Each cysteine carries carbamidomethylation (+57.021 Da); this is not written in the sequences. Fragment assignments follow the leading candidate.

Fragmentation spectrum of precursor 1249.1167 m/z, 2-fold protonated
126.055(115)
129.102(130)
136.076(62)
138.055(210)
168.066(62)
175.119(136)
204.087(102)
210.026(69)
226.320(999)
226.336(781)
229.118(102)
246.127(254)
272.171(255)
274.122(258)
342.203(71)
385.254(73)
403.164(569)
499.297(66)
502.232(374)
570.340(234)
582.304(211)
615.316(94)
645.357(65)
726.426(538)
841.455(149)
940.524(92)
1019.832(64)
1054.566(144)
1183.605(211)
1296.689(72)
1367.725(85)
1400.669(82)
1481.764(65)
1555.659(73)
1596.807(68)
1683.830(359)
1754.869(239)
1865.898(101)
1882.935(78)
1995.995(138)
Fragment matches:
mz,ion
403.164,b3
726.426,y7
502.232,b4
1683.830,y16
274.122,b2
272.171,y2
246.127,a2
1754.869,y17
570.340,y5
1183.605,y11
841.455,y8
1054.566,y10
1995.995,y19
175.119,y1
229.118,int EV
1865.898,y18-NH3
615.316,b5
940.524,y9
1367.725,y13
1882.935,y18
385.254,y3
1296.689,y12
342.203,int LEV
1596.807,y15
499.297,y4
1481.764,y14
Best hit: CLEVLQASDNALENVDGVANLPR
Estimated confidence: 0.99
Next best: none found
Calculated mass: 2496.2279 Da
Explained intensity: 61%
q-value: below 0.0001
Protein match: Geranylgeranyl transferase type-2 subunit alpha (Rabggta, Q08602)
Location: 487-509
Species: Rattus norvegicus

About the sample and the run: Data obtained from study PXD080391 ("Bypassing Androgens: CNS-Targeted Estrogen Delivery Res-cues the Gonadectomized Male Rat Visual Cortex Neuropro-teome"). Source species: Rattus norvegicus. Experimental condition: strain: Brown Norway; material: visual cortex; treatment: orchiectomy. Proteolysis: trypsin. Instrument for these spectra: Orbitrap Exploris 480.